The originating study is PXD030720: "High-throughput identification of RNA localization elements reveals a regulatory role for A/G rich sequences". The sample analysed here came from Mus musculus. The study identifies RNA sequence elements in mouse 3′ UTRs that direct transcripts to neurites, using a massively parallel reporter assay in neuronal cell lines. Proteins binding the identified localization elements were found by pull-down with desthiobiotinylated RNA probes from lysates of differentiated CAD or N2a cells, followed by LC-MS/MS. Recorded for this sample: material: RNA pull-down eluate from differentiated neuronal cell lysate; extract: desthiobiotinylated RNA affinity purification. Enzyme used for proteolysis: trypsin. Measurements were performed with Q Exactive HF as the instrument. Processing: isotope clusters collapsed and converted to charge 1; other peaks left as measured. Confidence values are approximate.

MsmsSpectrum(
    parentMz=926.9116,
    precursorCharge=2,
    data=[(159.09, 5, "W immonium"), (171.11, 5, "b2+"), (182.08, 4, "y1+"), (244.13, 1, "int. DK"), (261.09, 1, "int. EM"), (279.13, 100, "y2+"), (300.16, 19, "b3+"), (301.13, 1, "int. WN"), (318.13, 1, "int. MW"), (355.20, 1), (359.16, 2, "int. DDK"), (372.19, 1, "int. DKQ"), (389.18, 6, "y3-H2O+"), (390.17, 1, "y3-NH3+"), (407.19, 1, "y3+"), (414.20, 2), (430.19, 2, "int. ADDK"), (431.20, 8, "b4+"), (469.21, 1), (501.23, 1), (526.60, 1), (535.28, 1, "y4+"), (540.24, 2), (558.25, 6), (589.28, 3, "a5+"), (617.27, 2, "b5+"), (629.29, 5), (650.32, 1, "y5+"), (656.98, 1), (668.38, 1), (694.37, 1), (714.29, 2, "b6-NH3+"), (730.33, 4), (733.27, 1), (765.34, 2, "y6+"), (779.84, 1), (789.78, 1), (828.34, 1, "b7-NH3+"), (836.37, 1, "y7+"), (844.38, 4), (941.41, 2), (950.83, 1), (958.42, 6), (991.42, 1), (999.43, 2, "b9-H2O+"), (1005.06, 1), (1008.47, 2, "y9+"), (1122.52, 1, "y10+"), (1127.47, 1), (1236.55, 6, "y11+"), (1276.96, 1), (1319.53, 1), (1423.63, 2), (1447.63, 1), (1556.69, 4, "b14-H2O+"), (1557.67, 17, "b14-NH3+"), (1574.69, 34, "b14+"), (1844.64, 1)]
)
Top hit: LGEMWNNTAADDKQPY (confident)
Mods: none; Chemical formula: C80H117N21O28S; Cleavages seen: 13 of 15; Protein: High mobility group protein B1 (Hmgb1, P63158); Protein's organism: Mus musculus; Precursor neutral mass: 1851.809 Da; Specificity: one end was not made by the enzyme; Residues the ladder does not order: L1-G2, T8-A9